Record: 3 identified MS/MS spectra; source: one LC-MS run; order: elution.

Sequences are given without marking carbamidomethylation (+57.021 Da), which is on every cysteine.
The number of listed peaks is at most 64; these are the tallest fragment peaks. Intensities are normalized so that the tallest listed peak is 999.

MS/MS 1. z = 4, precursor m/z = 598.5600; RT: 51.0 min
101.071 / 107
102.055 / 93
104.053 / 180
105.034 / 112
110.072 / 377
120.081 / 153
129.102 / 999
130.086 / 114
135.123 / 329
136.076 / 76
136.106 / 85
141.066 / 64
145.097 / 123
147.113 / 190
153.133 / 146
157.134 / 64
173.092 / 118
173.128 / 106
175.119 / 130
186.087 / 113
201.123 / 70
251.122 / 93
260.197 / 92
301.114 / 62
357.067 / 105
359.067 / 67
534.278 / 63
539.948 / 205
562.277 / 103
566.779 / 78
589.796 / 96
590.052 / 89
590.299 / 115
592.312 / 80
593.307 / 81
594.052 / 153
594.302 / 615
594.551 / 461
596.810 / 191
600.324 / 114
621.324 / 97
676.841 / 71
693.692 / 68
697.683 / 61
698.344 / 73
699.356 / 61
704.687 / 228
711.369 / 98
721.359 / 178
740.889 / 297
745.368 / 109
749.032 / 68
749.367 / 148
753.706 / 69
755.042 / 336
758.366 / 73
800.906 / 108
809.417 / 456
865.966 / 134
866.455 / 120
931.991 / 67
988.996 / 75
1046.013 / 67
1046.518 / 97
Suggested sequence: KTANDMIHAENMRLGRDKYK
Confidence in the match: 0.90
Theoretical neutral mass: 2390.1947 Da | From protein: Moesin (MSN, P26038) | Position in protein: 538-557 | Residues the ladder does not order: A9-Y19
Fragment annotation:
147.113  y1
740.889  y12^2
809.417  y13^2
539.948  y13^3
865.966  y14^2
621.324  y15^3
988.996  y16^2
1046.013  y17^2
697.683  y17^3
721.359  y18^3
755.042  y19^3
749.032  b19^3
129.102  y1-H2O
130.086  y1-NH3
800.906  y13-NH3^2
594.052  parent-H2O^4
594.302  parent-NH3^4
301.114  internal AND
102.055  immonium E
104.053  immonium M
110.072  immonium H
136.076  immonium Y
594.551  parent-NH3^4 iso1
749.367  b19^3 iso1
1046.518  y17^2 iso1

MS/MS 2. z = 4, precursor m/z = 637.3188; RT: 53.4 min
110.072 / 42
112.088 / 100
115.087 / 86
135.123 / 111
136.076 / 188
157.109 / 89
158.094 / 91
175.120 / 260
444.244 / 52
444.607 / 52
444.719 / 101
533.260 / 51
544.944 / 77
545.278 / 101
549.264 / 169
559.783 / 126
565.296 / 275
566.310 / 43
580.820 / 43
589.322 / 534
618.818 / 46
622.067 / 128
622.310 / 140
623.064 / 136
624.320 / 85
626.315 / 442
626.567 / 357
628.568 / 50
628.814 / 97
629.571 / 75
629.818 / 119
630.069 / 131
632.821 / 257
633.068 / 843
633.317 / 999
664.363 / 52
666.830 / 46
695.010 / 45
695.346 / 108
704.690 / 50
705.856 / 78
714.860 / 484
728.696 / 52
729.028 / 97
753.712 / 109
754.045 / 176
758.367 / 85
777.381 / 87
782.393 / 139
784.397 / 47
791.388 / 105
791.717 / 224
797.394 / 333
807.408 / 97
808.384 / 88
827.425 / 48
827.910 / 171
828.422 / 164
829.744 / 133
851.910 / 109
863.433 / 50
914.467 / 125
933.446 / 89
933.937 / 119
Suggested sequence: RMFGGPGTASRPSSSRSYVTTSTR
Confidence in the match: 0.99
Theoretical neutral mass: 2545.2456 Da | From protein: Vimentin (VIM, P08670) | Position in protein: 13-36 | Residues the ladder does not order: P6-R11, P12-S14, S15-R16, S22-T23
Fragment annotation:
175.120  y1
565.296  y5
664.363  y6
827.425  y7
914.467  y8
714.860  y13^2
704.690  y21^3
753.712  y22^3
797.394  y23^3
549.264  b5
559.783  b11^2
695.346  b14^2
544.944  b16^3
695.010  b20^3
728.696  b21^3
791.388  b23^3
157.109  y1-H2O
158.094  y1-NH3
705.856  y13-H2O^2
784.397  y14-NH3^2
827.910  y15-NH3^2
863.433  y16-NH3^2
851.910  b17-NH3^2
933.446  b18-NH3^2
632.821  parent-H2O^4
633.068  parent-NH3^4
112.088  immonium R-NH3
136.076  immonium Y
545.278  b16^3 iso1
633.317  parent-NH3^4 iso1
729.028  b21^3 iso1
754.045  y22^3 iso1
791.717  b23^3 iso1

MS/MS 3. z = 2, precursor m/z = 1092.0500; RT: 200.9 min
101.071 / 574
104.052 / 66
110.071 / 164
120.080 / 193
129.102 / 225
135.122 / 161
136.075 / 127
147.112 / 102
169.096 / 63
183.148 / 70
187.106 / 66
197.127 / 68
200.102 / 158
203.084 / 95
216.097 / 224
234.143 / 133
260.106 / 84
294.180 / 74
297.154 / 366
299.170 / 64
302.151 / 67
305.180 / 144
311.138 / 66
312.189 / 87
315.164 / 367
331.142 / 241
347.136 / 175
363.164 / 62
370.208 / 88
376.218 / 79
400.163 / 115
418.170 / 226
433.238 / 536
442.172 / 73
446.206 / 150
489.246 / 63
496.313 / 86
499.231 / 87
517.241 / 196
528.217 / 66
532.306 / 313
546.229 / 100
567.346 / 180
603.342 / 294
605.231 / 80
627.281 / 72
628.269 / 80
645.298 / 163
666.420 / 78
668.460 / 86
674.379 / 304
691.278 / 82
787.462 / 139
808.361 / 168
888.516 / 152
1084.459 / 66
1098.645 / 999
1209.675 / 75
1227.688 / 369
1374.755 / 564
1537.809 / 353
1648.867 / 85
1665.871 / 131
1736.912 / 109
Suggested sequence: VSQMAQYFEPLTLAAVGAASK as its M+1 isotope
Confidence in the match: 0.90
Theoretical neutral mass: 2181.1140 Da | From protein: Talin-1 (TLN1, Q9Y490) | Position in protein: 1731-1751 | Residues the ladder does not order: V1-S2, P10-L11
Fragment annotation:
147.112  y1
234.143  y2
305.180  y3
376.218  y4
433.238  y5
532.306  y6
603.342  y7
674.379  y8
787.462  y9
888.516  y10
1098.645  y12
1227.688  y13
1374.755  y14
1537.809  y15
1665.871  y16
1736.912  y17
187.106  b2
315.164  b3
446.206  b4
517.241  b5
645.298  b6
808.361  b7
129.102  y1-H2O
1209.675  y13-H2O
169.096  b2-H2O
297.154  b3-H2O
499.231  b5-H2O
628.269  b6-NH3
489.246  a5
200.102  internal AQ
203.084  internal MA
216.097  internal SQ
260.106  internal QM
294.180  internal PLT-H2O
299.170  internal AAVG
311.138  internal YF
312.189  internal PLT
331.142  internal QMA
347.136  internal SQM
363.164  internal AQY
418.170  internal SQMA
496.313  internal PLTLA
567.346  internal PLTLAA
101.071  immonium Q
104.052  immonium M
120.080  immonium F
136.075  immonium Y

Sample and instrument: The sample derives from Homo sapiens. Proteomic profiling of the brain-metastatic breast cancer cell line 231-BR, looking for biomarkers and therapeutic targets of brain metastasis. The runs appear to be fractions or samples (S1-S4) with replicate injections. Q-Exactive Plus LC-MS/MS proteomics of cell lysate; S1-S4 are fractions or sample sets, with 'Neg' and 'Pos' probably denoting set labels. The protease here was trypsin. Method used for fragmentation: HCD.